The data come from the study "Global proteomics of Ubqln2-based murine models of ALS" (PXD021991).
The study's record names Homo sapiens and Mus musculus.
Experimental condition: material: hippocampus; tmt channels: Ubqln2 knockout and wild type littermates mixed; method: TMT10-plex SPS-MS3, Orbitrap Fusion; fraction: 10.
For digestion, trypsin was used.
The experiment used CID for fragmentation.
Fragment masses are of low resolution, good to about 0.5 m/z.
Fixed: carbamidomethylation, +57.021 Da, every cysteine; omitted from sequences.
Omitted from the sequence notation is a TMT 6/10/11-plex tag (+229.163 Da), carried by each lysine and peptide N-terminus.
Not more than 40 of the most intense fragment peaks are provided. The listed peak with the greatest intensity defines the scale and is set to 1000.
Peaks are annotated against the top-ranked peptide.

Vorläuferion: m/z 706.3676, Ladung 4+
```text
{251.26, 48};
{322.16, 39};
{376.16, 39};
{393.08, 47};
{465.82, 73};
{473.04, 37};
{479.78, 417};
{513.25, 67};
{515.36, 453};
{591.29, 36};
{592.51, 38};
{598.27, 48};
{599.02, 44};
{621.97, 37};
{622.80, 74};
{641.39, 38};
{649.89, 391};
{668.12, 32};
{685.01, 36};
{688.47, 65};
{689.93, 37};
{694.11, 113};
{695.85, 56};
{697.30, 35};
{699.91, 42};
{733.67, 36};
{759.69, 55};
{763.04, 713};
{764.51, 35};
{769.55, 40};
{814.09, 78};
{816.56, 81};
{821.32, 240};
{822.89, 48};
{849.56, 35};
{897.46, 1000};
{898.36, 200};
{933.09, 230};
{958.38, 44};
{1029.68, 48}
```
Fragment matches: 376.16 -> y1 +K; 513.25 -> y2 +H; 763.04 -> y11++; 897.46 -> y14++ +PGD; 933.09 -> y15++ +A; 393.08 -> b1 +Y; 821.32 -> b5; 958.38 -> b6 +H; 479.78 -> b6++; 515.36 -> b7++ +A; 649.89 -> b10++ +PGD; 733.67 -> b12++ +PA; 816.56 -> b20+++
Top hit: YLSDLHAPGDPAWQCIGAQHK
Match confidence: 0.99
Competing matches: none close
Modified residues: only the fixed ones | Share of listed intensity explained: 72% | Species: Mus musculus